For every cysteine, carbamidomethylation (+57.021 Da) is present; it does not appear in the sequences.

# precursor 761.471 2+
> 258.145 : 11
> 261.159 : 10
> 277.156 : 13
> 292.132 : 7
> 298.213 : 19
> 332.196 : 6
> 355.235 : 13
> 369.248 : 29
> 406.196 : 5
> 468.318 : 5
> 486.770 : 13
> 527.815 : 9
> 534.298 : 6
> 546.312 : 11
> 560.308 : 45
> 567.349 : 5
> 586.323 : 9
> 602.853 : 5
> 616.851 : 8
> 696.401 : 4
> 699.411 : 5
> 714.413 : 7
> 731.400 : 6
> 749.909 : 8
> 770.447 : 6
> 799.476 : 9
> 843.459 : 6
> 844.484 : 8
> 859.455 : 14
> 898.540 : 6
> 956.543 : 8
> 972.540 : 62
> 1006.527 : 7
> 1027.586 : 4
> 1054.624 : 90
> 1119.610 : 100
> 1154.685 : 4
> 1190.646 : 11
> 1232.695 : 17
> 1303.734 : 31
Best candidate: ALLAVPILEASGLVR
Certainty: very likely
Modified residues: none; Chemical formula: C70H124N18O19; Matched intensity: 27%; Cleavages seen: 5 of 14; Measured neutral mass: 1520.927 Da; Order not shown by the fragments: A1-L3, P6-I7, E9-R15
Identified fragments:
* 258.15 = SGL internal
* 298.21 = b3
* 369.25 = b4
* 468.32 = b5
* 527.82 = y10++
* 731.40 = y7
* 844.48 = y8
* 1054.62 = y10

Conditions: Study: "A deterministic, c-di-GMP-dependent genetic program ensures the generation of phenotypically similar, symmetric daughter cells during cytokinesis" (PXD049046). Taxon: Myxococcus xanthus. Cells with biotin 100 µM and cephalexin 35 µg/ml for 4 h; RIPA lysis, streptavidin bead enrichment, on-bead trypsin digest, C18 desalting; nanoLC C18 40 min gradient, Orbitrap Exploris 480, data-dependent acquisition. Conditions of this sample: material: cells; treatment: biotin 100 µM and cephalexin 35 µg/ml; time: 4 h; medium: 1% CTT liquid medium; extract: streptavidin enrichment of biotinylated proteins, on-bead tryptic digest. Proteolysis: trypsin. Mass spectrometer Orbitrap Exploris 480, fragmentation HCD.